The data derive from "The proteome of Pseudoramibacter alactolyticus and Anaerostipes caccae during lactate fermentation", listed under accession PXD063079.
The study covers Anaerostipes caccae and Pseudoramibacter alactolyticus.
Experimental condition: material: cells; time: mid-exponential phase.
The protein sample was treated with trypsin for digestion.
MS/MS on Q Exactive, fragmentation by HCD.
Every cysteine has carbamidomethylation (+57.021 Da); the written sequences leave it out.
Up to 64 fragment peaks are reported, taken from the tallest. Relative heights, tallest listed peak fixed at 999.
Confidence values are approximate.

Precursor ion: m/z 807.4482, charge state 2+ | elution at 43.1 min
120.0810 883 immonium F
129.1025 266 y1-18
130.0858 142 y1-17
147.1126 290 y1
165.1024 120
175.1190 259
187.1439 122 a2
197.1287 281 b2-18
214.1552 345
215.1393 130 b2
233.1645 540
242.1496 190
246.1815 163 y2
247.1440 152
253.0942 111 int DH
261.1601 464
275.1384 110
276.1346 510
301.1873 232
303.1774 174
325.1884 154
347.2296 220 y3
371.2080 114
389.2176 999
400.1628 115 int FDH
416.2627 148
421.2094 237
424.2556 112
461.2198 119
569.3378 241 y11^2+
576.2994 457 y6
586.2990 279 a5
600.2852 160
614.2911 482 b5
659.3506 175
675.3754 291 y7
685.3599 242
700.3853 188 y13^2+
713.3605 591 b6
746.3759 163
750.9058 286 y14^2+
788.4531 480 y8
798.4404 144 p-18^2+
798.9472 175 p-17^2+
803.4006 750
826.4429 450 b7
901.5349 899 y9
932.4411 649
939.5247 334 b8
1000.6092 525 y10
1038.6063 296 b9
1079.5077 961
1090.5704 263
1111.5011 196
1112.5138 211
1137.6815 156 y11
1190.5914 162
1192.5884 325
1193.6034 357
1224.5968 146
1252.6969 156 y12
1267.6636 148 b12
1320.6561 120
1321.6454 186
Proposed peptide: ITFDHVLLVGGDTVK
Conf.: 0.99
Formula: C74H120N18O22
Monoisotopic mass: 1612.8825 Da
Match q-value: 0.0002
From protein: Large ribosomal subunit protein bL21 (rplU, B0MCC4)
Order not shown by the fragments: G10-D12